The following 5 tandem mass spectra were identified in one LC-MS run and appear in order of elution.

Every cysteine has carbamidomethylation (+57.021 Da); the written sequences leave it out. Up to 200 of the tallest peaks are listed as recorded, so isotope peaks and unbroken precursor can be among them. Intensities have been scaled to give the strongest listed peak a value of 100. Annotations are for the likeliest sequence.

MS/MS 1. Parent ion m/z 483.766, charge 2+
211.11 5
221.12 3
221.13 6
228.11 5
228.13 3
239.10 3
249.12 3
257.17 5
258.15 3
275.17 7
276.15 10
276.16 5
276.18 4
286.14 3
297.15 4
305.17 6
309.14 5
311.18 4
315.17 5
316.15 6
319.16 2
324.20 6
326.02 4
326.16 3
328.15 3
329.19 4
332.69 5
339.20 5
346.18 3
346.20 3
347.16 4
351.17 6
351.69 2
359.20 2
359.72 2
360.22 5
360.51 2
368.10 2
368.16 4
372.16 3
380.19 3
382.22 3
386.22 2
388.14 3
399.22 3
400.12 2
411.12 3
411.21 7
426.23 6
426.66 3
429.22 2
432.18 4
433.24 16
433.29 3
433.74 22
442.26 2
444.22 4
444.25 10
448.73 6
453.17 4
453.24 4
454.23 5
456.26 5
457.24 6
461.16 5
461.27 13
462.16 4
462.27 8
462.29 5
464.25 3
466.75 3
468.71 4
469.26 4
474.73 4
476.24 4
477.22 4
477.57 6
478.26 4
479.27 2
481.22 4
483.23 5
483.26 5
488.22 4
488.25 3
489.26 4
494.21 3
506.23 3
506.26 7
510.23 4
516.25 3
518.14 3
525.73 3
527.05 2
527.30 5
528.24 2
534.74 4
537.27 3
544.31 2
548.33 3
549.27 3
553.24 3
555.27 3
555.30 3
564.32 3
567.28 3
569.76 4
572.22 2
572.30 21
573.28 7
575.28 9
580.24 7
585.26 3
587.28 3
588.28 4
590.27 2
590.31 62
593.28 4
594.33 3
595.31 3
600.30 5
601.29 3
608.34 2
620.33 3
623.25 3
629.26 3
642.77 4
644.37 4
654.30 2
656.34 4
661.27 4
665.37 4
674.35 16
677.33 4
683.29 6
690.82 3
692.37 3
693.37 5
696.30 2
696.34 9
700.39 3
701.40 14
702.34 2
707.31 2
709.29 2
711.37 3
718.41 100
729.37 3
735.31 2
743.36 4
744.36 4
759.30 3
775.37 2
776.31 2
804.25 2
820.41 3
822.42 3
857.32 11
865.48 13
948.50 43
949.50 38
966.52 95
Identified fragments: y2 +QK = 275.17, y4 +SV = 461.27, y5 +E = 590.31, y6 +K = 718.41, y7 +F = 865.48, y7++ = 433.24, b2 +TF = 249.12, b4 +KE = 506.26, b5 +S = 593.28, b5++ = 297.15, b6 +V = 692.37, b7 +Q = 820.41, y2-NH3 = 258.15, y4-NH3 = 444.25, y5-H2O = 572.30, y5-NH3 = 573.28, y6-H2O = 700.39, b3-H2O = 359.20, b4-H2O = 488.25, b5-H2O = 575.28, b6-H2O = 674.35, a2 = 221.13, p = 966.52, internal SVQ = 315.17, internal ESV = 316.15
Suggested sequence: TFKESVQK, confident, 99%

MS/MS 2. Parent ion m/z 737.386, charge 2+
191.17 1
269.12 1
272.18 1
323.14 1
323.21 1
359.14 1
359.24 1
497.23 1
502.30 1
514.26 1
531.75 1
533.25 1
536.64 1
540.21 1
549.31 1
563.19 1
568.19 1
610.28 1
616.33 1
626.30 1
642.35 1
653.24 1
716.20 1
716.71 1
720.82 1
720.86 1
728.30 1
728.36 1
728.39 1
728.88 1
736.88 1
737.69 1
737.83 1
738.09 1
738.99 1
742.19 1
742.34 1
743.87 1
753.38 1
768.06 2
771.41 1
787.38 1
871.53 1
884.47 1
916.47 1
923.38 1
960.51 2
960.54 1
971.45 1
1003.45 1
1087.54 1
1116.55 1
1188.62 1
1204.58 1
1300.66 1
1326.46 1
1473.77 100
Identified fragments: y3 +ALR = 359.24, y8 = 960.51, y10 +ED = 1204.58, b4 = 514.26, b5 +K = 642.35, b6 +E = 771.41, b4-NH3 = 497.23, b6-H2O = 753.38, p-H2O++ = 728.39, p-NH3++ = 728.88, p = 1473.77
Suggested sequence: LREDKESQEALR, probable, 90%

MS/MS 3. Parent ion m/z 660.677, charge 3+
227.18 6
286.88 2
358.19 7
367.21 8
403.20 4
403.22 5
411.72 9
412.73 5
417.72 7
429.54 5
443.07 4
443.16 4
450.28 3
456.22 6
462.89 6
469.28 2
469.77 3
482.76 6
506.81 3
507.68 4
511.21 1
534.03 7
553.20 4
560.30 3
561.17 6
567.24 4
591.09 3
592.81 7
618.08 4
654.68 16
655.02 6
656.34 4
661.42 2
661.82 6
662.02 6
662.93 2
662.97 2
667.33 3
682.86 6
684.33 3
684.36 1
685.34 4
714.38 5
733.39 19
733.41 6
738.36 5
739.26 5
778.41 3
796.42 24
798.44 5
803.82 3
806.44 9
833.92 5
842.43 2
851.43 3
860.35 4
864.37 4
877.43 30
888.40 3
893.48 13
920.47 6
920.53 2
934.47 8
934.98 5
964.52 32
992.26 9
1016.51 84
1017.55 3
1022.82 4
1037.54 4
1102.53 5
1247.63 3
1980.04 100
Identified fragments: y3 +FRK = 450.28, y6 +PAD = 733.39, y6++ = 367.21, y9 +PDA = 1016.51, y11++ +PA = 592.81, y15++ = 833.92, y16++ +S = 877.43, b2 +LI = 227.18, b7 = 796.42, b8 +P = 893.48, b9 +A = 964.52, b9++ = 482.76, b12 +PDA = 1247.63, y6-H2O++ = 358.19, b7-H2O = 778.41, p-H2O+++ = 654.68, p = 1980.04, internal SDRP = 456.22, internal PDAPAD = 567.24, p-H2O+++ iso1 = 655.02
Suggested sequence: LISDRPNPAPDAPADFRK, probable, 90%

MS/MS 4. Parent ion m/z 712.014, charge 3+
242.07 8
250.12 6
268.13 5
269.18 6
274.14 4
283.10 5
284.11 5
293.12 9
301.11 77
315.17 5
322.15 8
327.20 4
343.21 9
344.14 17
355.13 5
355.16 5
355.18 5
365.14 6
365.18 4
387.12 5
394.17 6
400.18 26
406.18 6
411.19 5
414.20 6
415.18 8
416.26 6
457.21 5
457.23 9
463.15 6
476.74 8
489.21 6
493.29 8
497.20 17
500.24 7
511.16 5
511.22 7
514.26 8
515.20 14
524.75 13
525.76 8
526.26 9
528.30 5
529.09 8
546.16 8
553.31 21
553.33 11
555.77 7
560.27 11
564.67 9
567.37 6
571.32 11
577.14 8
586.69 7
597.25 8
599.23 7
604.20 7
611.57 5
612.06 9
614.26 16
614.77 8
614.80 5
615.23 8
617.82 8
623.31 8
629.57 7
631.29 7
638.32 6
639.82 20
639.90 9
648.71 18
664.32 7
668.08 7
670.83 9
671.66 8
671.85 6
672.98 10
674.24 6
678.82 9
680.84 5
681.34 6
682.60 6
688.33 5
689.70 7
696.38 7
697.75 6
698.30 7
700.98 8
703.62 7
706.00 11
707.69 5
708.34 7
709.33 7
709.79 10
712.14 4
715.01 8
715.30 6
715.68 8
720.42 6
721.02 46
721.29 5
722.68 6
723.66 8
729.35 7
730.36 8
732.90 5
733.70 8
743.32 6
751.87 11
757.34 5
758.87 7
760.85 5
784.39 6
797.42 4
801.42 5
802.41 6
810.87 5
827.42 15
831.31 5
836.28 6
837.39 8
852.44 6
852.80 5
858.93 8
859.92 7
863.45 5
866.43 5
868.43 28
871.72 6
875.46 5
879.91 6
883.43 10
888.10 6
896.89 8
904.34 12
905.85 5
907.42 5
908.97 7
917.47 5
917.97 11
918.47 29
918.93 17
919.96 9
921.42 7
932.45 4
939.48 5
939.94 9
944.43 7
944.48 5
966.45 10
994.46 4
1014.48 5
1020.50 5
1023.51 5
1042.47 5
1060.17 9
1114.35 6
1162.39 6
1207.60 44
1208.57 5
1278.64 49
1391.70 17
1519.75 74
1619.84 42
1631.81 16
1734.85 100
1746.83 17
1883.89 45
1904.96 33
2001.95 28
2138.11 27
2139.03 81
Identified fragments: y4 = 416.26, y5 +H = 553.31, y8++ +HFD = 476.74, y9 +A = 1023.51, y10++ +S = 555.77, y11 +P = 1207.60, y12 +A = 1278.64, y12++ = 639.82, y13 +I = 1391.70, y15 +VE = 1619.84, y16 +D = 1734.85, y17++ +V = 917.47, y18 +A = 1904.96, b3 +NDA = 301.11, b4 +V = 400.18, b5 +D = 515.20, b6 +V = 614.26, b7 +E = 743.32, y7-H2O = 797.42, y14-H2O++ = 751.87, y15-H2O++ = 801.42, y16-H2O++ = 858.93, y17-NH3++ = 908.97, y18-NH3++ = 944.48, y19-H2O = 2001.95, b3-H2O = 283.10, b5-H2O = 497.20, b6-NH3 = 597.25, p-H2O+++ = 706.00, internal DVE = 344.14, internal DVEI = 457.23, y17++ iso1 = 917.97
Suggested sequence: NDAVDVEIAPSAHFDHGLAR, confident, 99%

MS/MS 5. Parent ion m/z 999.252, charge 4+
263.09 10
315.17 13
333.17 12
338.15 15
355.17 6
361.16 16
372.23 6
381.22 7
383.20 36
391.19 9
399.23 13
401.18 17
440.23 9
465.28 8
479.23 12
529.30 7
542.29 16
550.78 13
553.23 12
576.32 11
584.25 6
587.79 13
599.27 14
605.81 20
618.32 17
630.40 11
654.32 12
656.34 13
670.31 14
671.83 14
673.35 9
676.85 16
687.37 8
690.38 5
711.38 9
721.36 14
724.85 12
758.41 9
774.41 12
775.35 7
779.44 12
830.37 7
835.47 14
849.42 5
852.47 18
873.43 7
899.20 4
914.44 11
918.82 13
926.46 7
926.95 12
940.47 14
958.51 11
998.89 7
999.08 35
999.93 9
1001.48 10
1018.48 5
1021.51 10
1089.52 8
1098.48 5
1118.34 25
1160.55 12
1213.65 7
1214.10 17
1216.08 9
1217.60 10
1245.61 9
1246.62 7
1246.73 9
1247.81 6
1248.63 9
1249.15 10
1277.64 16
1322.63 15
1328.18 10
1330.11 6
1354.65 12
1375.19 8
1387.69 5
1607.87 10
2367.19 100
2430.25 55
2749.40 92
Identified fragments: y22 = 2367.19, y23++ +E = 1248.63, y26 +PVG = 2749.40, y26++ = 1375.19, b5 = 576.32, b6 +P = 673.35, b7 +T = 774.41, b9 +DE = 1018.48, b11++ +VG = 587.79, b12 +A = 1245.61, b13++ +P = 671.83, b14++ +V = 721.36, y5-H2O = 529.30, b6-NH3 = 656.34, internal FGVS = 391.19, b12 iso1 = 1246.62
Suggested sequence: KATFQPTDEVGAPVGEPVTVAEYFGVSEEKLNGLSAEK, probable, 90%

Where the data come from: The sample is from Caulobacter vibrioides NA1000. Experimental condition: strain: NA1000; material: whole cells. Peptides were produced with trypsin as the protease. Acquisition instrument: timsTOF Pro.